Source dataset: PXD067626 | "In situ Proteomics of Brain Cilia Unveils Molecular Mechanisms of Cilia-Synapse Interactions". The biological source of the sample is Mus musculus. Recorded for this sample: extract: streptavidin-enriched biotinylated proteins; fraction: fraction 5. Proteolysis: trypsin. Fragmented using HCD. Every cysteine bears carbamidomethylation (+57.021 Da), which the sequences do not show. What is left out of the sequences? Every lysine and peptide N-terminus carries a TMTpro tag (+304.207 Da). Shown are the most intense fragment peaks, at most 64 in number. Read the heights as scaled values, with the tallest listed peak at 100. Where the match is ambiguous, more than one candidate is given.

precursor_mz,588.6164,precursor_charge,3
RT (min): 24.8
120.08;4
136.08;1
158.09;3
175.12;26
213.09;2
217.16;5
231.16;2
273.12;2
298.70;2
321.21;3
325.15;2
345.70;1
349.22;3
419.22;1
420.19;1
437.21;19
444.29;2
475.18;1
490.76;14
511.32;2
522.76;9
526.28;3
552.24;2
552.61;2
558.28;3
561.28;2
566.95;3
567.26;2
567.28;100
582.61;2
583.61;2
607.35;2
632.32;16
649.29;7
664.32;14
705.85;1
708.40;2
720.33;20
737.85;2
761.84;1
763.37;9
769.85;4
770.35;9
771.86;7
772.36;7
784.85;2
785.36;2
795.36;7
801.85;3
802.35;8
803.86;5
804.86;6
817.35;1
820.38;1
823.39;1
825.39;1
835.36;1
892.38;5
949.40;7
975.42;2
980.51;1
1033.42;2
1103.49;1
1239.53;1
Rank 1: RYTM[Oxidation]GDAPDFDR (very high)
Formula: C69[13C]7H115N19[15N]2O25S
Calculated mass: 1762.8269 Da
Share of listed intensity explained: 63%
Measured neutral mass: 1762.827 Da
Order not shown by the fragments: Y2-M4
Peaks accounted for: 175.12 y1 +R; 437.21 y3 +FD; 552.24 y4 +D; 649.29 y5 +P; 325.15 y5^2; 720.33 y6 +A; 835.36 y7 +D; 892.38 y8 +G; 231.16 b1^2 +R; 522.76 b6^2; 558.28 b7^2 +A; 664.32 b9^2 +PD; 737.85 b10^2 +F; 795.36 b11^2 +D; 158.09 y1-NH3; 273.12 y2-NH3; 420.19 y3-NH3; 817.35 y7-H2O; 975.42 y9-CH4SO; 1239.53 y11-CH4SO; 607.35 b2-NH3; 708.40 b3-NH3; 980.51 b6-CH4SO; 567.28 p-CH4SO^3; 582.61 p-H2O^3; 475.18 int(PDFD); 120.08 imm F; 136.08 imm Y